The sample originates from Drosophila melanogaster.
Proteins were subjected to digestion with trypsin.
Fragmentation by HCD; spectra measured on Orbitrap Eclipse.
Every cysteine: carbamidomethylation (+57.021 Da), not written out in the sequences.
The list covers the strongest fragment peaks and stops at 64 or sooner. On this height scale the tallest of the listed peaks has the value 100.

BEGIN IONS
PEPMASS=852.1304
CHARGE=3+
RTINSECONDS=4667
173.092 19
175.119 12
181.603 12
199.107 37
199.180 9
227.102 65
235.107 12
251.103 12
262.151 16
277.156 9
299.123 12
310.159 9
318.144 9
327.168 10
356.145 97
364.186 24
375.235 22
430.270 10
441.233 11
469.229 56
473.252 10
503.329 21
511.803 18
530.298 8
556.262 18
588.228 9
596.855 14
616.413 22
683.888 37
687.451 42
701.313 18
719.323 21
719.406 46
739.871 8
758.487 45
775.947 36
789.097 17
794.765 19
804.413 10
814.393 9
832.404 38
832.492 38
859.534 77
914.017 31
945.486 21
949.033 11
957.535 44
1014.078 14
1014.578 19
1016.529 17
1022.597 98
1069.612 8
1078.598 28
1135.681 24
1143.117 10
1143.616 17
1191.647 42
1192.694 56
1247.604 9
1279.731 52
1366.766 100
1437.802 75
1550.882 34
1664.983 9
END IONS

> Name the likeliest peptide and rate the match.
ATPEELSYLLASSGLYTAALKLSR
Assignment confidence: very high, 99%

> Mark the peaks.
m/z 175.119: y1
m/z 262.151: y2
m/z 375.235: y3
m/z 503.329: y4
m/z 616.413: y5
m/z 687.451: y6
m/z 758.487: y7
m/z 859.534: y8
m/z 430.270: y8 2+
m/z 1022.597: y9
m/z 511.803: y9 2+
m/z 1135.681: y10
m/z 1192.694: y11
m/z 596.855: y11 2+
m/z 1279.731: y12
m/z 1366.766: y13
m/z 683.888: y13 2+
m/z 1437.802: y14
m/z 719.406: y14 2+
m/z 1550.882: y15
m/z 775.947: y15 2+
m/z 832.492: y16 2+
m/z 914.017: y17 2+
m/z 957.535: y18 2+
m/z 1014.078: y19 2+
m/z 1078.598: y20 2+
m/z 1143.117: y21 2+
m/z 1191.647: y22 2+
m/z 794.765: y22 3+
m/z 173.092: b2
m/z 199.107: internal TP
m/z 227.102: internal PE
m/z 251.103: internal SY
m/z 277.156: internal YL
m/z 356.145: internal PEE
m/z 364.186: internal LSY
m/z 469.229: internal PEEL
m/z 556.262: internal PEELS
m/z 719.323: internal PEELSY
m/z 1014.578: y19 2+ M+1
m/z 1143.616: y21 2+ M+1